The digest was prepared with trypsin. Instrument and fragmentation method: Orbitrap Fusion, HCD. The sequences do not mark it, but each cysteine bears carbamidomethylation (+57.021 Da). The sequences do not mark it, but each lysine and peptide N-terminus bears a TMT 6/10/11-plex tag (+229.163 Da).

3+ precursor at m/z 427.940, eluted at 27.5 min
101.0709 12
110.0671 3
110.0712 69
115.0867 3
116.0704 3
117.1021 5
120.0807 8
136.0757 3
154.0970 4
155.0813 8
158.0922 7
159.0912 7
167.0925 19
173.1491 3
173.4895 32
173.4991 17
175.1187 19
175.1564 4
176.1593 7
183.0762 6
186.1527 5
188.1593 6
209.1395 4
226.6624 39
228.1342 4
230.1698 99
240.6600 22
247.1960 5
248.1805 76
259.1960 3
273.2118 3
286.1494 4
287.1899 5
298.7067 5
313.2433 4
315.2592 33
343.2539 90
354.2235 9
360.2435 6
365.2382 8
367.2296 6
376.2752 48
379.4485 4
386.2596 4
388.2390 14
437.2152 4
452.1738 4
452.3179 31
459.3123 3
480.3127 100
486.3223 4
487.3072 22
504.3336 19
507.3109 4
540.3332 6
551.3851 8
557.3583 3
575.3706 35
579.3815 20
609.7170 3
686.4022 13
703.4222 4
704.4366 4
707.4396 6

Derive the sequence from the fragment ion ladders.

Precursor (3+) at m/z 427.940: neutral mass 1280.798 Da.

y-ion ladder, read starting at the C-terminus, from H2O plus a proton (19.018):
y1 376.2752: +357.2574 = K(+229.16)
y2 504.3336: +128.0584 = Q
y3 575.3706: +71.0370 = A
y4 703.4222: +128.0516 = Q
Subtracting the last y ion from MH+: 578.38 = a gap that this step does not resolve

Beginning at a proton (1.007), read the b ions from the N-terminus:
b1 343.2539: +342.2466 = L/I with the terminal +229.16
b2 480.3127: +137.0588 = H
b3 579.3815: +99.0688 = V
b4 707.4396: +128.0581 = Q
Taking water and the last b ion from MH+ leaves 556.36 = a gap that this step does not resolve

The matched peptide is LHVQAQK, calculated mass 1280.797 Da. Telling L from I takes more than these masses.

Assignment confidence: 0.99
Assignments: immonium Q (101.0709), immonium H (110.0712), int VQ (228.1342), cleaved tag (230.1698), b2 2+ (240.6600), a1 (315.2592), b1 (343.2539), b4 2+ (354.2235), y1 (376.2752), a2 (452.3179), b2 (480.3127), y2-H2O (486.3223), y2-NH3 (487.3072), y2 (504.3336), a3 (551.3851), y3-H2O (557.3583), y3 (575.3706), b3 (579.3815), y4-NH3 (686.4022), y4 (703.4222), b4 (707.4396)